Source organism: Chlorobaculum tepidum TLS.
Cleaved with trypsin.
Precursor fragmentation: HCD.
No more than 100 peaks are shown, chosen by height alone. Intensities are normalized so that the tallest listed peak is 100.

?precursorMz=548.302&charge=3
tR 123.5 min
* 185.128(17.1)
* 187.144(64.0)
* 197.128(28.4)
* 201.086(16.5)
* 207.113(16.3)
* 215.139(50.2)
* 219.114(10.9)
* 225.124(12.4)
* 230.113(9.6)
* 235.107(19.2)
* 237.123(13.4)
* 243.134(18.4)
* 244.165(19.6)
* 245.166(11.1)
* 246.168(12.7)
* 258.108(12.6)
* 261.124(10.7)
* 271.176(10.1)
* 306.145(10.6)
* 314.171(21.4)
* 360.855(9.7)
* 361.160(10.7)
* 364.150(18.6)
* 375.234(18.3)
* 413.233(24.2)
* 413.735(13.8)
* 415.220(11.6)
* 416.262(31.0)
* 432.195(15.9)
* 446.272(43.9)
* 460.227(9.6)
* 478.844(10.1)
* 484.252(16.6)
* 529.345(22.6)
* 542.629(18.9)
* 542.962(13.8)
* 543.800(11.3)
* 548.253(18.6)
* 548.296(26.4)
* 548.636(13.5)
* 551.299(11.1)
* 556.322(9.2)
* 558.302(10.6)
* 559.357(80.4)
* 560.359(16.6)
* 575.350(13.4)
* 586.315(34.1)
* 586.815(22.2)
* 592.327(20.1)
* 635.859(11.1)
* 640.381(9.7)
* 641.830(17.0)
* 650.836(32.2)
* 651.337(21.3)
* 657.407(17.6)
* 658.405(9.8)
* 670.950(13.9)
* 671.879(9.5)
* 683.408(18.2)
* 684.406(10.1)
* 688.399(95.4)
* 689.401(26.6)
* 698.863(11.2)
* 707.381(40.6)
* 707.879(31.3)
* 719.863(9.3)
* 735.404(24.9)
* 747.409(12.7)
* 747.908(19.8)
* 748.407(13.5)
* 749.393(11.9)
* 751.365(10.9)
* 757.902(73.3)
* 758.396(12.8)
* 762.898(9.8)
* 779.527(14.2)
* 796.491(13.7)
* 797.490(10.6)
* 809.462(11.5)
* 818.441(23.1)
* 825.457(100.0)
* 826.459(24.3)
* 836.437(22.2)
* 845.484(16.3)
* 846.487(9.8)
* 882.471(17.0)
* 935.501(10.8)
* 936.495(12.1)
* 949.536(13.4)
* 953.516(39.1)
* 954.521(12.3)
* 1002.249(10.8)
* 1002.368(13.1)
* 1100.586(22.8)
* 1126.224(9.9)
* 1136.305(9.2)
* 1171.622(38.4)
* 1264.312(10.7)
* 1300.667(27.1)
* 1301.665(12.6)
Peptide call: KTIEAFQHELASIR (0.99)
Mods: none; Elemental formula: C73H119N21O22; Matched intensity: 60%; Bonds covered: 11 of 13; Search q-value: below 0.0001; Protein: Ribosome-recycling factor (frr, Q8KC49); Organism: Chlorobaculum tepidum; Residues the ladder does not order: S12-R14
Interpreted peaks: 185.13 = internal-LA | 187.14 = internal-TI-28 | 197.13 = internal-TI-18 | 201.09 = internal-EA | 215.14 = internal-TI | 219.11 = internal-AF | 225.12 = internal-IE-18 | 243.13 = internal-IE | 271.18 = y2-17 | 314.17 = internal-IEA | 375.23 = y3 | 413.23 = y7^2 | 413.74 = y7^2+i | 415.22 = internal-TIEA | 446.27 = y4 | 542.63 = precursor-17^3 | 542.96 = precursor-17^3+i | 559.36 = y5 | 560.36 = y5+i | 586.32 = y10^2 | 586.82 = y10^2+i | 641.83 = y11-18^2 | 650.84 = y11^2 | 651.34 = y11^2+i | 688.40 = y6 | 689.40 = y6+i | 698.86 = y12-17^2 | 707.38 = y12^2 | 707.88 = y12^2+i | 749.39 = y13-17^2 | 757.90 = y13^2 | 818.44 = b7 | 825.46 = y7 | 826.46 = y7+i | 935.50 = y8-18 | 936.50 = y8-17 | 953.52 = y8 | 954.52 = y8+i | 1100.59 = y9 | 1171.62 = y10 | 1300.67 = y11 | 1301.67 = y11+i